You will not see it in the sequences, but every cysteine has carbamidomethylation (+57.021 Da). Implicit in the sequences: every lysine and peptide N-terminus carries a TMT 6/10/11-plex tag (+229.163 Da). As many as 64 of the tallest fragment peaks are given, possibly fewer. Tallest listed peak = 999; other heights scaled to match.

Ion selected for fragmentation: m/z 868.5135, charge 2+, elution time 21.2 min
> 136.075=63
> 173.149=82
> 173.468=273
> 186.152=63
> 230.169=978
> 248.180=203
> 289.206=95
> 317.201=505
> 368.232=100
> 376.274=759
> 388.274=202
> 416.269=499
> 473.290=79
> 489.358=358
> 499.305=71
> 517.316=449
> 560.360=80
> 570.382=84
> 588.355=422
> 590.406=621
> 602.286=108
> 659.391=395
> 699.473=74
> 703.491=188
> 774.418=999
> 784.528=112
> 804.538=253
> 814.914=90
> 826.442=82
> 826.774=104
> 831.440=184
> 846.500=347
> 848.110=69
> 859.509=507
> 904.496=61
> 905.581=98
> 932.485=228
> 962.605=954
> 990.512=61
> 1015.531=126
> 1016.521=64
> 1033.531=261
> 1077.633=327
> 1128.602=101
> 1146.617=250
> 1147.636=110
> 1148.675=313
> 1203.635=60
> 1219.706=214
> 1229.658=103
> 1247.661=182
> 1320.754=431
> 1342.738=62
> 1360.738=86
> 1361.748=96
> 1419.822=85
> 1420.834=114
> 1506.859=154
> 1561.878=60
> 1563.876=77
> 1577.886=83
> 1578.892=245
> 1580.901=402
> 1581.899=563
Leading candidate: SVTAADGTTITLK
ID confidence: 0.99
Mods: only the fixed ones
Mass error: -0.5 ppm
Intensity explained: 76%
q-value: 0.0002
Protein's organism: Chaetomium thermophilum
Observed mass: 1735.012 Da
Peak identities: 774.418 (b6), 230.169 (tag ion), 962.605 (y7), 376.274 (y1), 590.406 (y3), 859.509 (parent-H2O++), 317.201 (b1), 416.269 (b2), 517.316 (b3), 1320.754 (y11), 588.355 (b4), 659.391 (b5), 489.358 (y2), 1077.633 (y8), 1148.675 (y9), 1033.531 (b9), 804.538 (y5), 1146.617 (b10), 932.485 (b8), 1219.706 (y10), 388.274 (a2), 703.491 (y4), 831.440 (b7), 1247.661 (b11), 1015.531 (b9-H2O), 1420.834 (y12 13C), 1229.658 (b11-H2O), 1128.602 (b10-H2O), 905.581 (y6), 1361.748 (b12 13C), 289.206 (a1), 1360.738 (b12), 1419.822 (y12), 560.360 (a4), 473.290 (y7-NH3++), 499.305 (b3-H2O), 1342.738 (b12-H2O), 904.496 (a8)

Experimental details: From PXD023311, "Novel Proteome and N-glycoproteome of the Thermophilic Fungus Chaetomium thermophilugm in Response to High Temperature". Taxonomy: Thermochaetoides thermophila. Recorded for this sample: strain: CGMCC 3.17990; material: mycelium; medium: CCM medium; time: 3 days growth; temperature: 30, 50 and 55 °C mixed in one TMT set; fraction: 10. Protein cleavage by trypsin. How were the spectra acquired? On Q Exactive Plus, using HCD.